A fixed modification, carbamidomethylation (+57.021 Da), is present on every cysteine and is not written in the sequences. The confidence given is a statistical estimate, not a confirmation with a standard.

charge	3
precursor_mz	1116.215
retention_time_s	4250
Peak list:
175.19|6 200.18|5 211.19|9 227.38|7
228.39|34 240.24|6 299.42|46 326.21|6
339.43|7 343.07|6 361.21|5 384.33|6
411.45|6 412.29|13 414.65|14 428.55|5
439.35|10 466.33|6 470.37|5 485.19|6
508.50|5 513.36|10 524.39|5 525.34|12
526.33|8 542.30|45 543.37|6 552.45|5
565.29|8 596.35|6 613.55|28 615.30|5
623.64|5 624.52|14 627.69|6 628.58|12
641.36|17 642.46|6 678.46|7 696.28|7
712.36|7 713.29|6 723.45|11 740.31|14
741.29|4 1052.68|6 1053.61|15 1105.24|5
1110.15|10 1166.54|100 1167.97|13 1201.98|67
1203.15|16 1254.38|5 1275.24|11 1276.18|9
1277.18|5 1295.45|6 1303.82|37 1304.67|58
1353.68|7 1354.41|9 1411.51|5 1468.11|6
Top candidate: VQALNDVGFAPEPAAVMGHSGEDLPMVAPGNVR selected as M+1 (very low, 25%)
Precursor neutral mass: 3345.623 Da (M+1 peak)
Fragment matches:
y1	175.19
y5	542.30
y6	613.55
y10	1053.61
y23^2	1166.54
y24^2	1201.98
y25^2	1275.24
y26^2	1303.82
b2	228.39
b3	299.42
b4	412.29
b6	641.36
b7	740.31
y5-H2O	524.39
y5-NH3	525.34
y6-NH3	596.35
b2-NH3	211.19
b7-NH3	723.45
a2	200.18
a4	384.33
prec-H2O^3	1110.15
y5 isotope	543.37
b6 isotope	642.46
b7 isotope	741.29

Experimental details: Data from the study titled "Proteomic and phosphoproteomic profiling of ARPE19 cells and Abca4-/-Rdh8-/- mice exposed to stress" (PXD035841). Species listed for the study: Homo sapiens and Mus musculus. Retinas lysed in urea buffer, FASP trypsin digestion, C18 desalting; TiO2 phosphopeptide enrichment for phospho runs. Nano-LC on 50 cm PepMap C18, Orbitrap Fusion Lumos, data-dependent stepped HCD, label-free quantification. Sample conditions: genotype: Abca4-/-Rdh8-/- double knockout; material: retina. The digest was prepared with trypsin. MS2 spectra: HCD, acquired on Orbitrap Fusion Lumos. The fragment scans are low resolution (about ±0.5 m/z).